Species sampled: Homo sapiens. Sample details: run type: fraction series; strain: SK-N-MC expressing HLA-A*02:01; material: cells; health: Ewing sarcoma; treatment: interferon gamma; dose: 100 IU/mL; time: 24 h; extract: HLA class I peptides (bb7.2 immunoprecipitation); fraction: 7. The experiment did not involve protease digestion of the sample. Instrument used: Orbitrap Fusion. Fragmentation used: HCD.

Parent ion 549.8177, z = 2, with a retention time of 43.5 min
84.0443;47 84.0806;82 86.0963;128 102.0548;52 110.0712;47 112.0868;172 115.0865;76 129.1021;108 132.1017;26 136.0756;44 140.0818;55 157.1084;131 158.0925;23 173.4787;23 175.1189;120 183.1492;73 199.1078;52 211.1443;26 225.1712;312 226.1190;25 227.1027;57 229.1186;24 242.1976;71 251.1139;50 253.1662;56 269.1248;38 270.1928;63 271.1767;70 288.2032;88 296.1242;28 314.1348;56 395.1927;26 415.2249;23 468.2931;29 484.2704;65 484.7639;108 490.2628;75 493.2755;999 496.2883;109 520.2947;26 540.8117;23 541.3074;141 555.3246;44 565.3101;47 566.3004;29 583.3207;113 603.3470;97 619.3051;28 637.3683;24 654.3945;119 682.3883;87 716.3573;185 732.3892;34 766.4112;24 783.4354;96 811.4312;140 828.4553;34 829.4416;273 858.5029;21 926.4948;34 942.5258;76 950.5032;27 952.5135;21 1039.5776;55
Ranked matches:
#1 RLPESVERL	0.99
Mods: none; Theoretical neutral mass: 1097.6193 Da; Mass error: +1.4 ppm; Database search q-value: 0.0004; Taxon: Homo sapiens
Fragment matches: 132.1017 [y1], 288.2032 [y2], 603.3470 [y5], 732.3892 [y6], 829.4416 [y7], 415.2249 [y7^2], 942.5258 [y8], 270.1928 [b2], 496.2883 [b4], 583.3207 [b5], 682.3883 [b6], 811.4312 [b7], 484.2704 [b8^2], 271.1767 [y2-17], 253.1662 [b2-17], 565.3101 [b5-18], 950.5032 [b8-17], 242.1976 [a2], 468.2931 [a4], 555.3246 [a5], 654.3945 [a6], 783.4354 [a7], 540.8117 [prec-18^2], 541.3074 [prec-17^2], 296.1242 [int PES-18], 314.1348 [int PES], 84.0443 [E-18 immonium], 86.0963 [L/I immonium], 102.0548 [E immonium], 112.0868 [R-17 immonium]